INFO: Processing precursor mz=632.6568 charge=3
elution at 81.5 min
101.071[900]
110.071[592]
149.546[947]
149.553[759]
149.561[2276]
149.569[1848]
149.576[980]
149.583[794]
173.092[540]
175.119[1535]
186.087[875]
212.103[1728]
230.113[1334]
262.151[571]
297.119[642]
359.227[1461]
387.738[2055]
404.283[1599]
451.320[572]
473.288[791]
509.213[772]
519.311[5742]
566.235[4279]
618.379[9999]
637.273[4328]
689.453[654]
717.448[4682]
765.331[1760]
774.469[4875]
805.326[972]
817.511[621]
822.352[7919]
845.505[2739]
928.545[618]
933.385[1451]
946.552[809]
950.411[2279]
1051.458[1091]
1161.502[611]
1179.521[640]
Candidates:
1) [+304.2071]-VDVVGATQGQAGSC[+57.0215]SR	99%
Formula: C70[13C]7H131N23[15N]2O28S; Error: -0.3 ppm; Intensity explained: 83%; Backbone bonds with an ion: 14 of 15; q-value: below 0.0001; Taxon: Mus musculus; Measured neutral mass: 1894.949 Da
Fragment assignments: Imm-Q = 101.071 | internal-AT = 173.092 | y1 = 175.119 | internal-QG = 186.087 | internal-TQ-H2O = 212.103 | internal-TQ = 230.113 | y2 = 262.151 | b1 = 404.283 | y4 = 509.213 | b2 = 519.311 | y5 = 566.235 | b3 = 618.379 | y6 = 637.273 | a4 = 689.453 | b4 = 717.448 | y7 = 765.331 | b5 = 774.469 | y8-NH3 = 805.326 | a6 = 817.511 | y8 = 822.352 | b6 = 845.505 | b7-H2O = 928.545 | y9-NH3 = 933.385 | b7 = 946.552 | y9 = 950.411 | y10 = 1051.458 | y12-H2O = 1161.502 | y12 = 1179.521

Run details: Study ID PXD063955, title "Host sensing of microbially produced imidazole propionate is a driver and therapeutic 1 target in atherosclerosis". Sampled organism(s): Mus musculus. Digested with trypsin. Recorded with HCD fragmentation (instrument: Orbitrap Fusion).